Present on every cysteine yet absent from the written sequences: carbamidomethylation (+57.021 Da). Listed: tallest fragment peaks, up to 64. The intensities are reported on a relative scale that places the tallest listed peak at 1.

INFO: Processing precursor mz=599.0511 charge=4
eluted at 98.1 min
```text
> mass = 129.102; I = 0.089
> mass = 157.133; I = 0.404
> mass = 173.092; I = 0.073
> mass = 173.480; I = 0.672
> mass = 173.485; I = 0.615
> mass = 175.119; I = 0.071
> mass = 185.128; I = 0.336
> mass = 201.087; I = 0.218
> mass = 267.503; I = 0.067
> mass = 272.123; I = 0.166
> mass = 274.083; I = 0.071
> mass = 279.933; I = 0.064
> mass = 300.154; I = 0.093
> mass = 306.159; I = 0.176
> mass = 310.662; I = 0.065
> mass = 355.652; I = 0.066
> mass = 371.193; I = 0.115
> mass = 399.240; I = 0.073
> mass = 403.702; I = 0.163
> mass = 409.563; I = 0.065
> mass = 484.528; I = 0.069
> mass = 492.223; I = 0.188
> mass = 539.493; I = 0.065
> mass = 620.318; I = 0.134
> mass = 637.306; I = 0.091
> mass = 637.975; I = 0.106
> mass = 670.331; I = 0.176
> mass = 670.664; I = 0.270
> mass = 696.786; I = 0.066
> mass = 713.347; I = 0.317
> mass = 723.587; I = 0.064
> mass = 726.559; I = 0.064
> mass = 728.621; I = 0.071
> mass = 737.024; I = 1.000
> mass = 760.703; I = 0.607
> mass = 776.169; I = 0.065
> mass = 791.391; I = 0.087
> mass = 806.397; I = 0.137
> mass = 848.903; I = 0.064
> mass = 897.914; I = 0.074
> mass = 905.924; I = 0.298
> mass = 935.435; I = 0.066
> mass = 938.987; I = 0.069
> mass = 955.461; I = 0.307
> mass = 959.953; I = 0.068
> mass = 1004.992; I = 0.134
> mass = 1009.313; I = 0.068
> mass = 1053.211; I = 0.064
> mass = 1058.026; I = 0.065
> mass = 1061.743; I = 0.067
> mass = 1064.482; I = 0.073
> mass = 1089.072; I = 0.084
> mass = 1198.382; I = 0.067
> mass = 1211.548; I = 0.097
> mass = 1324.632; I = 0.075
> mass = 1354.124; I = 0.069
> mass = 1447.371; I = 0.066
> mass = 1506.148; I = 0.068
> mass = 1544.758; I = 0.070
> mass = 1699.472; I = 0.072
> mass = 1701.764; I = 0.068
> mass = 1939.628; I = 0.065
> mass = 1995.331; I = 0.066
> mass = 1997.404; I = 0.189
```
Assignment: IAAEVVNDKELFEEWKGEMR
How sure: confident
Mods: none
Molecular formula: C106H165N27O34S
Monoisotopic mass: 2392.1733 Da
Explained intensity: 62%
Backbone bonds with an ion: 17 of 19
From protein: Aspartate aminotransferase (CHLRE_02g097900v5, A8I263)
Residues: 322-341
Taxon: Chlamydomonas reinhardtii
Stretches of unproven order: K9-E10, G17-E18
Annotated peaks: a2 at 157.133, internal AE-CO at 173.092, y1 at 175.119, b2 at 185.128, internal AE at 201.087, internal AAE at 272.123, internal AEV at 300.154, y2 at 306.159, y5(2+) at 310.662, internal AAEV at 371.193, y6(2+) at 403.702, y4 at 492.223, y5 at 620.318, y15(3+) at 637.306, y16(3+) at 670.331, y16(3+) 13C at 670.664, y17(3+) at 713.347, y18(3+) at 737.024, y19(3+) at 760.703, y12(2+) at 791.391, y6 at 806.397, y13(2+) at 848.903, y14(2+) at 905.924, y7 at 935.435, y15(2+) at 955.461, y16(2+) at 1004.992, y8 at 1064.482, y9 at 1211.548, y10 at 1324.632

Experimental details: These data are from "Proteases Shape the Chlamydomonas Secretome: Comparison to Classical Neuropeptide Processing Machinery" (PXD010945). The biological material was derived from Chlamydomonas reinhardtii. Sample conditions: material: soluble secretome of mating gametes; extract: SDS-PAGE gel slice, tryptic digest. Digested with trypsin. Peptides were fragmented with HCD and the spectra were recorded on Orbitrap Fusion.